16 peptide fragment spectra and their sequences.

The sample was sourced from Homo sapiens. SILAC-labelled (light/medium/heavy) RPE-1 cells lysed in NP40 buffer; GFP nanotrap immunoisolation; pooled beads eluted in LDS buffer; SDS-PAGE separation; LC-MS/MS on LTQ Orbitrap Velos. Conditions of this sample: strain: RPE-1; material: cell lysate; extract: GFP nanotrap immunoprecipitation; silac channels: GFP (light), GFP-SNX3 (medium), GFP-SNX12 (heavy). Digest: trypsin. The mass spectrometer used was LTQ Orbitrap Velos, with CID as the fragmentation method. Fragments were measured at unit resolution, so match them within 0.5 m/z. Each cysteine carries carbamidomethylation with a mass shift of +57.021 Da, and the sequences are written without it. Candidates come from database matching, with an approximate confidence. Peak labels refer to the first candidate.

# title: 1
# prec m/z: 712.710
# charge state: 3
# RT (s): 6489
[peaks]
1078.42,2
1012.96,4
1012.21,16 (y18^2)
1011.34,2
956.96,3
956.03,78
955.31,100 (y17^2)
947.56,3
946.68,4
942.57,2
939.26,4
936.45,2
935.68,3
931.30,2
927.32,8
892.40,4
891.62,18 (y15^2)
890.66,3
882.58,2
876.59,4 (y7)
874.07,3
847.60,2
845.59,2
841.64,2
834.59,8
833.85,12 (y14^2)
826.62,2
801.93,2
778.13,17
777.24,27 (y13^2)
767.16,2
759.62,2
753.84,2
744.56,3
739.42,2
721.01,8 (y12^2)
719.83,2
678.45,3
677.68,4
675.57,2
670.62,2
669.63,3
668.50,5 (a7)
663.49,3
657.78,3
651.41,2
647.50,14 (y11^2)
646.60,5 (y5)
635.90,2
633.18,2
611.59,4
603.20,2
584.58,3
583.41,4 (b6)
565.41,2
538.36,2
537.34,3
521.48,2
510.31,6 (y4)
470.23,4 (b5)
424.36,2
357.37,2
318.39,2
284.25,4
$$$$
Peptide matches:
* ILGADLIFACGETEK[Label:13C(6)15N(2)]PEVR[Label:13C(6)15N(4)] (confident)
Mods: a heavy SILAC label on K15 and a heavy SILAC label on R19; Monoisotopic mass: 2135.1052 Da; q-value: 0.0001; Residues the ladder does not order: G3-A4, A9-E12, T13-E14, P16-R19

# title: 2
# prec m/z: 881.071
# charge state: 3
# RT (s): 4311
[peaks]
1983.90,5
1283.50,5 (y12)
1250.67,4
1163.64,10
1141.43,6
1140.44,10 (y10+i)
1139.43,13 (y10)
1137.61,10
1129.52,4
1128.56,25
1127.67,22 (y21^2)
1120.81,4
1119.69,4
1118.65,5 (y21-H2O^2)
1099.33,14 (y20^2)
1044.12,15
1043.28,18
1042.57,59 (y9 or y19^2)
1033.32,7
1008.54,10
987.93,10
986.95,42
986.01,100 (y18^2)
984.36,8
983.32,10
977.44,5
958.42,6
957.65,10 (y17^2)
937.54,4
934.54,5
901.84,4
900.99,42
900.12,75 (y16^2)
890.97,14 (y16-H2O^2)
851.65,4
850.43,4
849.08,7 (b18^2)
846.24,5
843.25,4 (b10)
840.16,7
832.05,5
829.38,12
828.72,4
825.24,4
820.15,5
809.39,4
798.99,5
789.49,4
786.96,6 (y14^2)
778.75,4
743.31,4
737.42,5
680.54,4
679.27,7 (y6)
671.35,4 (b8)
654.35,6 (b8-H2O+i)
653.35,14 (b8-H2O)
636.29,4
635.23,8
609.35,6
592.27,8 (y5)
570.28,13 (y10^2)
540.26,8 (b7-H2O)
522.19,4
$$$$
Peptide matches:
* ATGSAGLLGDPECEGSPPEHSPEQGR[Label:13C(6)] (fairly confident)
Mods: a heavy SILAC label on R26; Monoisotopic mass: 2640.1818 Da; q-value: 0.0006; Residues the ladder does not order: A1-A5, P11-E12, C13-E14, G15-S16, E19-H20, P22-R26

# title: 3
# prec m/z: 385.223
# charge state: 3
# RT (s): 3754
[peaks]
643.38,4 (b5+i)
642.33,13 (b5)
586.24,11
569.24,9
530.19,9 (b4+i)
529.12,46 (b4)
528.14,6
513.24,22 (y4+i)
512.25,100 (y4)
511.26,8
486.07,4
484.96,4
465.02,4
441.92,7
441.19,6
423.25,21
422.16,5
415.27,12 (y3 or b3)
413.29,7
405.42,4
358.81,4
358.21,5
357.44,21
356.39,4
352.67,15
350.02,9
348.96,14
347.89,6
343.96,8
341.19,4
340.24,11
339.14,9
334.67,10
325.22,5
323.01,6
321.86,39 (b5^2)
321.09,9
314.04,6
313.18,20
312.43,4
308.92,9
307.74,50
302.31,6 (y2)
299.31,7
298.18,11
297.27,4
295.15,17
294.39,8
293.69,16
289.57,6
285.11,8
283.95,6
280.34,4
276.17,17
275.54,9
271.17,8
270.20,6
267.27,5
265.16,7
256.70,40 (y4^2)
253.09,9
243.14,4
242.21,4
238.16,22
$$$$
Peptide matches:
* M[Oxidation]R[Label:13C(6)15N(4)]TNLPIFK[Label:13C(6)15N(2)] (confident)
Mods: oxidation on M1, a heavy SILAC label on R2 and a heavy SILAC label on K9; Monoisotopic mass: 1152.6444 Da; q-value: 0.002; Residues the ladder does not order: M1-N4, P6-I7, F8-K9

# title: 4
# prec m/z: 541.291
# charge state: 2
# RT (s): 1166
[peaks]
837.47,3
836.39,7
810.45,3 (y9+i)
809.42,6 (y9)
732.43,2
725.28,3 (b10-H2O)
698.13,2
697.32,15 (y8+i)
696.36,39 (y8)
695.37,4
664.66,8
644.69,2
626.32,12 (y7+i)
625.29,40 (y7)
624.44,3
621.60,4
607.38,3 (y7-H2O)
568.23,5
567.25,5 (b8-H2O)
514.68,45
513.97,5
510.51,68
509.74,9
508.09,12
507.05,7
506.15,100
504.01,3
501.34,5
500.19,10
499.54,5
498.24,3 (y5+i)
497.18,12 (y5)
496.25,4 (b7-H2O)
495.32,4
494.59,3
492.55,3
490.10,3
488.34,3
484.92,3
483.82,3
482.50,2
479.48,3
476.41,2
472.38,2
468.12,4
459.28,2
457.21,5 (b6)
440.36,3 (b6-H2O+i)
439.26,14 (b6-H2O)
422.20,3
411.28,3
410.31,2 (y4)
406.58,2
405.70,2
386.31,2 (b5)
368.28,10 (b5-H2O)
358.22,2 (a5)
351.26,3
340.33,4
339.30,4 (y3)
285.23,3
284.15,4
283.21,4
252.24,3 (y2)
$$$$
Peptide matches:
* GAGSIAGASASPK[Label:13C(6)15N(2)] (confident)
Mods: a heavy SILAC label on K13; Monoisotopic mass: 1080.5655 Da; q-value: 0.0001; Residues the ladder does not order: G1-S4, G7-A8, P12-K13

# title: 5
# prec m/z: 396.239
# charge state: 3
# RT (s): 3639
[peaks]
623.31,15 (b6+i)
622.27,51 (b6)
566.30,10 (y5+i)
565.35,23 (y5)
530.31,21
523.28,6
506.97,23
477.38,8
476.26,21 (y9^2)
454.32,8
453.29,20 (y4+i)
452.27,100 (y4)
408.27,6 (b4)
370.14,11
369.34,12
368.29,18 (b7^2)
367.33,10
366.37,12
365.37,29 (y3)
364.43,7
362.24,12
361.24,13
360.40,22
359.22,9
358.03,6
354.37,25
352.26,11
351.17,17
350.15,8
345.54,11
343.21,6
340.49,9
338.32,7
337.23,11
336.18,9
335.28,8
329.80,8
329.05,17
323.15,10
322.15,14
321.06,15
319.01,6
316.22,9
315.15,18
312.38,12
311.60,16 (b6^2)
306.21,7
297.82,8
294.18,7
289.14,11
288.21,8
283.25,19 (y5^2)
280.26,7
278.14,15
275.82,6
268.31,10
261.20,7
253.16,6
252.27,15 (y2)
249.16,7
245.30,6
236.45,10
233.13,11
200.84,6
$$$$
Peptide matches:
* VK[Label:13C(6)15N(2)]GDVDISLPK[Label:13C(6)15N(2)] (confident)
Mods: a heavy SILAC label on K2 and a heavy SILAC label on K11; Monoisotopic mass: 1185.6940 Da; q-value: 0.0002; Residues the ladder does not order: V1-K2, G3-D4, V5-D6, P10-K11

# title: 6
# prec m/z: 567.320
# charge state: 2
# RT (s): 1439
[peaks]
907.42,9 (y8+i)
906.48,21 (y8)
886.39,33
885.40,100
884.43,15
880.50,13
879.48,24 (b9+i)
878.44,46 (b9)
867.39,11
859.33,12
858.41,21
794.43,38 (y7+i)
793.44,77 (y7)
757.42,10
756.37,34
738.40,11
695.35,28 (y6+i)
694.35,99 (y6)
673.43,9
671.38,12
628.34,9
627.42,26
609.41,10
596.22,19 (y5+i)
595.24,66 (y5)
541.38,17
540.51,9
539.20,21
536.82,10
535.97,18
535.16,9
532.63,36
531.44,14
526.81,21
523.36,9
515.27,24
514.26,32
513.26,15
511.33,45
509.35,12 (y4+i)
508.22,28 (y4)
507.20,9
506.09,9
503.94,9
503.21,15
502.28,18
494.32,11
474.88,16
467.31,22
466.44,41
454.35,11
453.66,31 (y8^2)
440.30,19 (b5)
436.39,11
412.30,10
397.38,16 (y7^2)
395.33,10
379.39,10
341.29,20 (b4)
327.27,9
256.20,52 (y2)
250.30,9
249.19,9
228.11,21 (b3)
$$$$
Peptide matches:
* GAVIVVSHDAR[Label:13C(6)15N(4)] (confident)
Mods: a heavy SILAC label on R11; Monoisotopic mass: 1132.6228 Da; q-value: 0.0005; Residues the ladder does not order: G1-V3, H8-D9, A10-R11

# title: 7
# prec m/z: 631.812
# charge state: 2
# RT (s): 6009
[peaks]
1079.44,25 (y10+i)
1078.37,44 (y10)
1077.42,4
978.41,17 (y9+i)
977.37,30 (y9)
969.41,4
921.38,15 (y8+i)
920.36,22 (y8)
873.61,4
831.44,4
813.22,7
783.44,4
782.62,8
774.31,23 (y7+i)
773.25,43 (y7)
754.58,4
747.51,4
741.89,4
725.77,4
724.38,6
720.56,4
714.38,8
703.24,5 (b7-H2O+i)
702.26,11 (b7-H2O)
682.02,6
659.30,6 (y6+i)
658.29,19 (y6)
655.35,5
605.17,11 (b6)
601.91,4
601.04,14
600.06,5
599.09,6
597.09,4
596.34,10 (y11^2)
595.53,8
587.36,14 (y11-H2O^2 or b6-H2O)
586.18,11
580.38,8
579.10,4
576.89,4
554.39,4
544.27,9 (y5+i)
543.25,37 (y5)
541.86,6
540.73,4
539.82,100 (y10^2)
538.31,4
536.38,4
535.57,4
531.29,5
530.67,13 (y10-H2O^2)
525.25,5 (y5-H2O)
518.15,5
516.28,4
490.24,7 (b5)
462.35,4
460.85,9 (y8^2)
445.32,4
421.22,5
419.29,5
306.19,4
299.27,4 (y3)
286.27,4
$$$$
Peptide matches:
* AITGFDDPFSGK[Label:13C(6)15N(2)] (confident)
Mods: a heavy SILAC label on K12; Monoisotopic mass: 1261.6070 Da; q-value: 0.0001; Residues the ladder does not order: P8-F9, S10-K12

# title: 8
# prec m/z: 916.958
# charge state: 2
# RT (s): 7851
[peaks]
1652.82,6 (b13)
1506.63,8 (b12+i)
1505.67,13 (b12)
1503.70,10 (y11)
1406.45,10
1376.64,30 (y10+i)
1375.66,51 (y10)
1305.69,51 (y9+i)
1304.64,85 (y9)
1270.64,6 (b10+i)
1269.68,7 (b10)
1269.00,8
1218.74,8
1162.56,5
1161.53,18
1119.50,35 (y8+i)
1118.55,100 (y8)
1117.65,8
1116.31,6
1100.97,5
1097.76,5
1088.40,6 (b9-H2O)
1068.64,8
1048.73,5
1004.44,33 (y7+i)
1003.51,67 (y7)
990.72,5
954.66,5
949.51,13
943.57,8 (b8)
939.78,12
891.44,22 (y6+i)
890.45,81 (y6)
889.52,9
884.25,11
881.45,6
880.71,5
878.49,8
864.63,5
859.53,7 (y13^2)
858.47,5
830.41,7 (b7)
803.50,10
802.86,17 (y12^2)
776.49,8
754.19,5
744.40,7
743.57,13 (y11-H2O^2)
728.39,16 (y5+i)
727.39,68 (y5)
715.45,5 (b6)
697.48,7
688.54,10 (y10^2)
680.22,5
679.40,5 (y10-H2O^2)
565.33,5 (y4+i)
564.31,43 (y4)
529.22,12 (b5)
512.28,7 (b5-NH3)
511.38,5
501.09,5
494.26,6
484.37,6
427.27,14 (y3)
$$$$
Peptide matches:
* DLTQAWDLYYHVFR[Label:13C(6)] (confident)
Mods: a heavy SILAC label on R14; Monoisotopic mass: 1831.8989 Da; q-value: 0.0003; Residues the ladder does not order: none

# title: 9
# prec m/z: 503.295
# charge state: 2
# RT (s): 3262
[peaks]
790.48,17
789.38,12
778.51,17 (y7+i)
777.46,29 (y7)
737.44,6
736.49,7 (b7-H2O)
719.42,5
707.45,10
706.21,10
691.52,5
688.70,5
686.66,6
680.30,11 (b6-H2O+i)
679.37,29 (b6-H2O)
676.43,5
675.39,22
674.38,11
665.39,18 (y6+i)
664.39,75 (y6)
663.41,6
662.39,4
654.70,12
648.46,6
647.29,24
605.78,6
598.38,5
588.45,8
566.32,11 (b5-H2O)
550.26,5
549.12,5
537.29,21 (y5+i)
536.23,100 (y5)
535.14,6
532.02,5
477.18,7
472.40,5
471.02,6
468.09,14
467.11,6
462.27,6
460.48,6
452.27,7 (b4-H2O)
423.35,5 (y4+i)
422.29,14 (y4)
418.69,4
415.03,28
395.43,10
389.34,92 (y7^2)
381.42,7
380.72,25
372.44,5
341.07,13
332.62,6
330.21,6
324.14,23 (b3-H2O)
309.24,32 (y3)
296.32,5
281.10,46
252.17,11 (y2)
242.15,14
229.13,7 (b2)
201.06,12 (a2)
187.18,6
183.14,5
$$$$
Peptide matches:
* EVLQNLGPK[Label:13C(6)15N(2)] (confident)
Mods: a heavy SILAC label on K9; Monoisotopic mass: 1004.5746 Da; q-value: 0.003; Residues the ladder does not order: E1-V2, P8-K9

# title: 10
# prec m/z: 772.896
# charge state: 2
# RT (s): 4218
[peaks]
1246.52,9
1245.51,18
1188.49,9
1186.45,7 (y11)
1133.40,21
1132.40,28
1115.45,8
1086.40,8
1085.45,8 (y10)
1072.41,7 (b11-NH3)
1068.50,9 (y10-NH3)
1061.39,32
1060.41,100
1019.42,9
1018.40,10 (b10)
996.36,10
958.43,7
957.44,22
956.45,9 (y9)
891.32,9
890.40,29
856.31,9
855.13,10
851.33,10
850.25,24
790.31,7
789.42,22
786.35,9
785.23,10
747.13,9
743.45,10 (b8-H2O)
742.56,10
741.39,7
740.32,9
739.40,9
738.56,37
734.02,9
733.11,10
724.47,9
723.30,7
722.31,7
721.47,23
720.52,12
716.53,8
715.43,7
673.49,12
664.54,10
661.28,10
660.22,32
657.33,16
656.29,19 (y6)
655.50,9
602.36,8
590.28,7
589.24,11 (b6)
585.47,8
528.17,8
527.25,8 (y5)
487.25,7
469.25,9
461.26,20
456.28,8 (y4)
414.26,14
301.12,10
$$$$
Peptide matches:
* SISATETAQEATLGR[Label:13C(6)15N(4)] (fairly confident)
Mods: a heavy SILAC label on R15; Monoisotopic mass: 1543.7717 Da; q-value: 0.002; Residues the ladder does not order: S1-A4, T7-Q9, T12-R15

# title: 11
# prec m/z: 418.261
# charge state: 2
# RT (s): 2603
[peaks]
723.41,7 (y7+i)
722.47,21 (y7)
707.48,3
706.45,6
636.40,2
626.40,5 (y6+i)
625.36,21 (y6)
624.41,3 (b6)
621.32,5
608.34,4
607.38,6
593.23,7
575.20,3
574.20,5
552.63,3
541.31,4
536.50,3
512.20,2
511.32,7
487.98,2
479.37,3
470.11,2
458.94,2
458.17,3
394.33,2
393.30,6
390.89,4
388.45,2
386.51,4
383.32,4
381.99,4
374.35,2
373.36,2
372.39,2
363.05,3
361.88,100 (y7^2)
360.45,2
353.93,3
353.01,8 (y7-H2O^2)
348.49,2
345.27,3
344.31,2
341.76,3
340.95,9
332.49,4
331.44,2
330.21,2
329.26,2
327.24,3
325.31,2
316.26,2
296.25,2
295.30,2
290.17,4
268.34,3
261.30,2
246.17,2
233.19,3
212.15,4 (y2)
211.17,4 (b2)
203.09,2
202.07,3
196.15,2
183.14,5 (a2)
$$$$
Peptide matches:
* LPNSVLGK[Label:13C(6)15N(2)] (confident)
Mods: a heavy SILAC label on K8; Monoisotopic mass: 834.5055 Da; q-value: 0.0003; Residues the ladder does not order: N3-L6, G7-K8

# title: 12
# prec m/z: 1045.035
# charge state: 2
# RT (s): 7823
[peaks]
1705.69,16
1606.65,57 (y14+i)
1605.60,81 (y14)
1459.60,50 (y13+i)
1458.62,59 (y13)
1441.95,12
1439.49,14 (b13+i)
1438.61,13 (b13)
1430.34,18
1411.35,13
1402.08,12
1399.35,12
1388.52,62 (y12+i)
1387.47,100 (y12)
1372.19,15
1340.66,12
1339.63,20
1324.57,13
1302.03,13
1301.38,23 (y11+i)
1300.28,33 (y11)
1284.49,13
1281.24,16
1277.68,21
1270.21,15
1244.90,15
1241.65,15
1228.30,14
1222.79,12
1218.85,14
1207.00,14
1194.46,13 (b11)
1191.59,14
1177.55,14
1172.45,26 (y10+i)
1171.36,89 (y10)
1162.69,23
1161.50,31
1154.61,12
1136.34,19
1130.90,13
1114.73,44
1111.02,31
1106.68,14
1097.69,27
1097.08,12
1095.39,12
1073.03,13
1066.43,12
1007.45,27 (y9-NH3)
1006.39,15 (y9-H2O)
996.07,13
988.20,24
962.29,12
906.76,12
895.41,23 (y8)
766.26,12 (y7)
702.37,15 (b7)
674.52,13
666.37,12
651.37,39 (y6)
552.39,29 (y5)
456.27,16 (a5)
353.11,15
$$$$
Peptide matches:
* LPSSVFASEFEEDVGLLNK[Label:13C(6)15N(2)] (confident)
Mods: a heavy SILAC label on K19; Monoisotopic mass: 2088.0507 Da; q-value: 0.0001; Residues the ladder does not order: L1-V5, F10-E11, G15-K19

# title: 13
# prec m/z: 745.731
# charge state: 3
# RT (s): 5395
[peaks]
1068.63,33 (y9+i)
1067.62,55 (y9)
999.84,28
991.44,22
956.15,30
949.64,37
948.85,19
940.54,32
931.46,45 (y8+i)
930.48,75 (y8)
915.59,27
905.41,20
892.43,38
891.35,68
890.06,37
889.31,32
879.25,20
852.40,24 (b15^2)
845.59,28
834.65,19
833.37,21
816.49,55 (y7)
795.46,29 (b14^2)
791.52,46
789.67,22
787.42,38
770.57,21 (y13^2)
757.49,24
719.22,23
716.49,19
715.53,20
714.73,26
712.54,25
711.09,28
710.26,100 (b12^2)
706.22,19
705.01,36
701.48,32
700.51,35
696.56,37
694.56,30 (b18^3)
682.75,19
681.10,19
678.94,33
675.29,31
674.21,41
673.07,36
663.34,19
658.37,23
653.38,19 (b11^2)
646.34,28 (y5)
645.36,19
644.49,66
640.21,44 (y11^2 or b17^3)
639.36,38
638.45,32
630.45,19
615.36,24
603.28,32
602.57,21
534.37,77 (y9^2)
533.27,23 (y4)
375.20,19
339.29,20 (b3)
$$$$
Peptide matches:
* SDK[Label:13C(6)15N(2)]NNEFIVIHNGIITNYK[Label:13C(6)15N(2)] (confident)
Mods: a heavy SILAC label on K3 and a heavy SILAC label on K19; Monoisotopic mass: 2234.1666 Da; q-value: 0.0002; Residues the ladder does not order: S1-K3, N4-E6, F7-I10, G13-I14, T16-Y18

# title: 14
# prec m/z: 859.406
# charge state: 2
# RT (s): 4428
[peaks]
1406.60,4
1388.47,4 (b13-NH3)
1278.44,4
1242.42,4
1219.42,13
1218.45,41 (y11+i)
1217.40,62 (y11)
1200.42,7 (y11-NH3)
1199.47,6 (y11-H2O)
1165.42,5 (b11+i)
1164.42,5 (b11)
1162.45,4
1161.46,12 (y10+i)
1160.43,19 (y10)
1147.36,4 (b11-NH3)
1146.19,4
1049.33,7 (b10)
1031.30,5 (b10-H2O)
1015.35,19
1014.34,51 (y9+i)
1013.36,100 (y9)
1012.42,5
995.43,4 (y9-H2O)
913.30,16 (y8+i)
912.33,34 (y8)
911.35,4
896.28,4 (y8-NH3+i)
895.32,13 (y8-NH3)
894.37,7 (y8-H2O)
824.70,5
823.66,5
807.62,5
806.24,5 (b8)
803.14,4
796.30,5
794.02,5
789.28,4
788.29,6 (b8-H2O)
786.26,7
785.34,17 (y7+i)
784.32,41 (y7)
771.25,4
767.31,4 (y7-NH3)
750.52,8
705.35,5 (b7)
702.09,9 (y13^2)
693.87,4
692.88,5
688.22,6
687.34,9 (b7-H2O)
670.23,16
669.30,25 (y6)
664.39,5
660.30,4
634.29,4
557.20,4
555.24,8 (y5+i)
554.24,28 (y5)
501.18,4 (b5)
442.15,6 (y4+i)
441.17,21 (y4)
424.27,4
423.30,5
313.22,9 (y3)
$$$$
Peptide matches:
* LSDGQGFTQDDIQAGR[Label:13C(6)15N(4)] (confident)
Mods: a heavy SILAC label on R16; Monoisotopic mass: 1716.7943 Da; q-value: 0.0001; Residues the ladder does not order: L1-D3, G4-Q5, A14-R16

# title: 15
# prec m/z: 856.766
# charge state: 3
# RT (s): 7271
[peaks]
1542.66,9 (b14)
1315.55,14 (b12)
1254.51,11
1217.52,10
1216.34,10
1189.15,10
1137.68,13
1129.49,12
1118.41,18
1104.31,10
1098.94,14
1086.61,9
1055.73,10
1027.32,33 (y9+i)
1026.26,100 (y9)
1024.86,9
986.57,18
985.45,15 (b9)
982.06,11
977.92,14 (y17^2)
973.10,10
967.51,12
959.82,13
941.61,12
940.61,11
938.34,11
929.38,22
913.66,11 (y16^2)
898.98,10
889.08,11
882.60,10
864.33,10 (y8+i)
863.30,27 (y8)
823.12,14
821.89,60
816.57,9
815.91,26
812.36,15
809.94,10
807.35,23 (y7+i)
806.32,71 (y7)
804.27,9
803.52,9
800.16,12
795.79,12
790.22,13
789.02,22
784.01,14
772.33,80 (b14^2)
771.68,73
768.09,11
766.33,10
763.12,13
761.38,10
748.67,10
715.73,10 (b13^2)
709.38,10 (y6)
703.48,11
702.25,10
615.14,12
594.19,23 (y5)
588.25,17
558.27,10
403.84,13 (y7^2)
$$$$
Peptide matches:
* ITAQSIEELCAVNLYGPDAQVDR[Label:13C(6)] (fairly confident)
Mods: a heavy SILAC label on R23; Monoisotopic mass: 2567.2633 Da; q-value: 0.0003; Residues the ladder does not order: I1-I6, E8-L9, C10-V12, A19-R23

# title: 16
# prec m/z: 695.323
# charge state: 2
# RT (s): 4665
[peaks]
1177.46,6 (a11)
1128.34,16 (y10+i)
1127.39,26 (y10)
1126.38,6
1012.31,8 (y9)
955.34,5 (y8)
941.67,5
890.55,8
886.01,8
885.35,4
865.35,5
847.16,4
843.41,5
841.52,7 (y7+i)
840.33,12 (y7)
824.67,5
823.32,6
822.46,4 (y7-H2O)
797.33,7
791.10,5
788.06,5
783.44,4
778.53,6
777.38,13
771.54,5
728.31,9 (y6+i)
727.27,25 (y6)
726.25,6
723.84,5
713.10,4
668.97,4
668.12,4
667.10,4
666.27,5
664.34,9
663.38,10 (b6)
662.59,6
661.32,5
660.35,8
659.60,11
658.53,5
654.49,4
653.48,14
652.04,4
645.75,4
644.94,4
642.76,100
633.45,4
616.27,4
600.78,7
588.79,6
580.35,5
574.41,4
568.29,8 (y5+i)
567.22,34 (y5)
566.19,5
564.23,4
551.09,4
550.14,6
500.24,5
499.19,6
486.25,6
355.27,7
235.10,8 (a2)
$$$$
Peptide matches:
* YVDGDLCPDGIR[Label:13C(6)15N(4)] (confident)
Mods: a heavy SILAC label on R12; Monoisotopic mass: 1388.6270 Da; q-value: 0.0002; Residues the ladder does not order: Y1-V2, P8-R12